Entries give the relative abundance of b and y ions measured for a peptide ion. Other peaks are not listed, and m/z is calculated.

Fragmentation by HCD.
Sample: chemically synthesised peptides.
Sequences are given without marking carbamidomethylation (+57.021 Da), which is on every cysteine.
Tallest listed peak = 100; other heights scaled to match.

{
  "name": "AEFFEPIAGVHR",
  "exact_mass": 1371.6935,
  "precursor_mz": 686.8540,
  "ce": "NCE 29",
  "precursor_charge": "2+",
  "peakList": [[175.119, 13, "y1+"], [201.087, 32, "b2+"], [312.178, 4, "y2+"], [348.155, 30, "b3+"], [375.224, 13, "y7++"], [411.246, 2, "y3+"], [439.746, 1, "y8++"], [468.268, 10, "y4+"], [495.224, 5, "b4+"], [539.305, 12, "y5+"], [586.814, 3, "y10++"], [624.266, 3, "b5+"], [652.389, 4, "y6+"], [749.442, 100, "y7+"], [878.484, 25, "y8+"], [1025.553, 17, "y9+"], [1172.621, 8, "y10+"]]
}

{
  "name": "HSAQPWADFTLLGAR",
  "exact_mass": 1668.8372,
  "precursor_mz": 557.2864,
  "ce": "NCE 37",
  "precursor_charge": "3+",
  "peakList": [[175.119, 24, "y1+"], [212.601, 3, "b4++"], [225.098, 22, "b2+"], [246.156, 2, "y2+"], [261.127, 2, "b5++"], [296.135, 13, "b3+"], [303.178, 40, "y3+"], [354.167, 11, "b6++"], [416.262, 48, "y4+"], [424.194, 100, "b4+"], [521.247, 16, "b5+"], [529.346, 42, "y5+"], [630.393, 46, "y6+"], [707.326, 11, "b6+"], [777.462, 36, "y7+"], [892.489, 43, "y8+"], [893.390, 14, "b8+"], [963.526, 38, "y9+"], [1040.458, 3, "b9+"], [1141.506, 2, "b10+"], [1149.605, 2, "y10+"]]
}

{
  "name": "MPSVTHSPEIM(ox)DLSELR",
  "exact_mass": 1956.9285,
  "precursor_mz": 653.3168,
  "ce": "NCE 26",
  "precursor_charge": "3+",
  "peakList": [[175.119, 2, "y1+"], [229.101, 1, "b2+"], [288.203, 5, "y2+"], [417.246, 1, "y3+"], [440.216, 5, "y7++"], [483.721, 5, "b9++"], [496.758, 3, "y8++"], [504.278, 12, "y4+"], [540.263, 2, "b10++"], [609.805, 9, "y10++"], [613.781, 1, "b11++"], [617.362, 6, "y5+"], [653.321, 100, "y11++"], [671.294, 5, "b12++"], [732.389, 12, "y6+"], [740.340, 2, "b7+"], [772.375, 2, "y13++"], [821.909, 2, "y14++"], [865.425, 19, "y15++"], [879.424, 11, "y7+"], [913.951, 36, "y16++"], [966.435, 5, "b9+"], [992.508, 4, "y8+"], [1079.519, 2, "b10+"], [1218.604, 4, "y10+"]]
}

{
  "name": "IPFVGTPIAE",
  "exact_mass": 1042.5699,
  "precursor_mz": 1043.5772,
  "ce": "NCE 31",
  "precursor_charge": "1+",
  "peakList": [[211.144, 59, "b2+"], [219.098, 9, "y2+"], [358.213, 40, "b3+"], [429.234, 100, "y4+"], [457.281, 29, "b4+"], [530.282, 16, "y5+"], [615.350, 38, "b6+"], [686.372, 12, "y7+"], [712.403, 18, "b7+"], [825.487, 10, "b8+"], [896.524, 13, "b9+"], [930.493, 26, "y9+"]]
}

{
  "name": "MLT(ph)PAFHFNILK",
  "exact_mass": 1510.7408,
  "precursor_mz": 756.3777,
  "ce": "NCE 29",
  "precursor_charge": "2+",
  "peakList": [[147.113, 30, "y1+"], [245.132, 28, "b2+"], [260.197, 20, "y2+"], [426.146, 59, "b3+"], [459.763, 12, "y7++"], [487.324, 10, "y4+"], [543.808, 77, "y9++"], [570.241, 17, "b9++"], [626.783, 11, "b10++"], [634.392, 20, "y5+"], [771.451, 24, "y6+"], [918.520, 49, "y7+"], [989.557, 17, "y8+"], [1086.609, 100, "y9+"]]
}

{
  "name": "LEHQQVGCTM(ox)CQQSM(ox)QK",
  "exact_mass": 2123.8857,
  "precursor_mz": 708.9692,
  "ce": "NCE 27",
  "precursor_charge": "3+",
  "peakList": [[147.113, 22, "y1+"], [243.134, 6, "b2+"], [275.171, 23, "y2+"], [318.659, 4, "b5++"], [319.152, 2, "y5++"], [368.193, 4, "b6++"], [380.193, 19, "b3+"], [383.182, 3, "y6++"], [396.704, 10, "b7++"], [422.207, 33, "y3+"], [463.197, 33, "y7++"], [476.719, 8, "b8++"], [508.251, 16, "b4+"], [509.239, 100, "y4+"], [527.243, 13, "b9++"], [536.715, 26, "y8++"], [587.238, 39, "y9++"], [600.760, 15, "b10++"], [636.310, 45, "b5+"], [637.297, 81, "y5+"], [680.776, 8, "b11++"], [695.765, 28, "y11++"], [735.378, 85, "b6+"], [744.805, 16, "b12++"], [745.299, 22, "y12++"], [765.356, 43, "y6+"], [792.400, 45, "b7+"], [808.834, 16, "b13++"], [809.328, 15, "y13++"], [852.350, 7, "b14++"], [873.357, 2, "y14++"], [925.387, 98, "y7+"], [925.868, 4, "b15++"], [941.887, 7, "y15++"], [952.431, 34, "b8+"], [989.897, 4, "b16++"], [1053.478, 20, "b9+"], [1072.422, 26, "y8+"], [1173.470, 13, "y9+"], [1200.514, 15, "b10+"], [1360.544, 5, "b11+"], [1390.522, 4, "y11+"], [1488.603, 3, "b12+"], [1489.590, 2, "y12+"], [1617.649, 2, "y13+"]]
}

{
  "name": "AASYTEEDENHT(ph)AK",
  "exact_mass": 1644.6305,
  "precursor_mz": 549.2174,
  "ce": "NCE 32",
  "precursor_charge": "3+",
  "peakList": [[143.081, 100, "b2+"], [147.113, 43, "y1+"], [218.150, 30, "y2+"], [230.114, 27, "b3+"], [399.164, 7, "y3+"], [512.193, 11, "y8++"], [536.223, 11, "y4+"], [576.714, 18, "y9++"], [627.238, 92, "y10++"], [650.266, 17, "y5+"], [708.769, 41, "y11++"], [752.285, 49, "y12++"], [779.308, 28, "y6+"], [787.804, 13, "y13++"], [894.335, 27, "y7+"], [1023.378, 28, "y8+"], [1152.421, 13, "y9+"], [1253.468, 28, "y10+"]]
}

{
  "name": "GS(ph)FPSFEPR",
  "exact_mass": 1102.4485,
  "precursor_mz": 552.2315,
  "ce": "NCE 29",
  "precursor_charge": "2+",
  "peakList": [[272.172, 16, "y2+"], [366.687, 55, "y6++"], [401.214, 4, "y3+"], [440.222, 1, "y7++"], [548.283, 9, "y4+"], [635.315, 21, "y5+"], [732.367, 100, "y6+"]]
}